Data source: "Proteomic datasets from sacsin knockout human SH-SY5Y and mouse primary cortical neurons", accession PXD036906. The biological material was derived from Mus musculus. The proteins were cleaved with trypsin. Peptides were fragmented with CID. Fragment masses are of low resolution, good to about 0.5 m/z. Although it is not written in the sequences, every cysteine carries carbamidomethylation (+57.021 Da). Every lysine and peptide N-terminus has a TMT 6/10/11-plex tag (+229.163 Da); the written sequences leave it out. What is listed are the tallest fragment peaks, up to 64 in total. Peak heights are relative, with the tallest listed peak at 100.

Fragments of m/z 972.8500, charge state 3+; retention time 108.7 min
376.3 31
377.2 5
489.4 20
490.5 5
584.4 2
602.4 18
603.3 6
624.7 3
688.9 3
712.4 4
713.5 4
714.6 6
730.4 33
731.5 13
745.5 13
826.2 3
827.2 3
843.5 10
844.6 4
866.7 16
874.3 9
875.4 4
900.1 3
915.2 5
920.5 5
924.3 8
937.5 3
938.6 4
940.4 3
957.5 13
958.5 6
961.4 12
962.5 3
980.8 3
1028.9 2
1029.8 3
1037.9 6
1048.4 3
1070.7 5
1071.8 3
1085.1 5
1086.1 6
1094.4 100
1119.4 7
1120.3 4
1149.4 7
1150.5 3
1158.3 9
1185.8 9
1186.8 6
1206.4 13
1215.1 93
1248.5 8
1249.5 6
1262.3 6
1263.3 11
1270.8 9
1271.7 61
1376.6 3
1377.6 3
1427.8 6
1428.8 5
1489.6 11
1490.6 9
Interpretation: YSSSGYSSAEQINQDLNIQLLK (prob. 0.99)
Modifications: only the fixed ones
Chemical formula: C122[13C]8H208N30[15N]2O43
Mass error: -0.0 ppm
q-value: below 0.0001
Protein's organism: Mus musculus
Observed mass: 2915.528 Da
Assignments:
376.3 31 y1+
377.2 5 y1+ isotope
489.4 20 y2+
490.5 5 y2+ isotope
584.4 2 y3-H2O+
602.4 18 y3+
603.3 6 y3+ isotope
624.7 3 n/a
688.9 3 b11++
712.4 4 y4-H2O+
713.5 4 y4-NH3+
714.6 6 n/a
730.4 33 y4+
731.5 13 y4+ isotope
745.5 13 b12++
826.2 3 n/a
827.2 3 n/a
843.5 10 y5+
844.6 4 y5+ isotope
866.7 16 b14++
874.3 9 b6+
875.4 4 b6+ isotope
900.1 3 n/a
915.2 5 n/a
920.5 5 n/a
924.3 8 n/a
937.5 3 n/a
938.6 4 n/a
940.4 3 n/a
957.5 13 y6+
958.5 6 y6+ isotope
961.4 12 b7+
962.5 3 b7+ isotope
980.8 3 n/a
1028.9 2 n/a
1029.8 3 n/a
1037.9 6 n/a
1048.4 3 b8+
1070.7 5 y7+
1071.8 3 y7+ isotope
1085.1 5 n/a
1086.1 6 n/a
1094.4 100 b18++
1119.4 7 b9+
1120.3 4 b9+ isotope
1149.4 7 n/a
1150.5 3 n/a
1158.3 9 b19++
1185.8 9 y8+
1186.8 6 y8+ isotope
1206.4 13 n/a
1215.1 93 b20++
1248.5 8 b10+
1249.5 6 b10+ isotope
1262.3 6 n/a
1263.3 11 n/a
1270.8 9 b21++
1271.7 61 n/a
1376.6 3 b11+
1377.6 3 b11+ isotope
1427.8 6 y10+
1428.8 5 y10+ isotope
1489.6 11 b12+
1490.6 9 b12+ isotope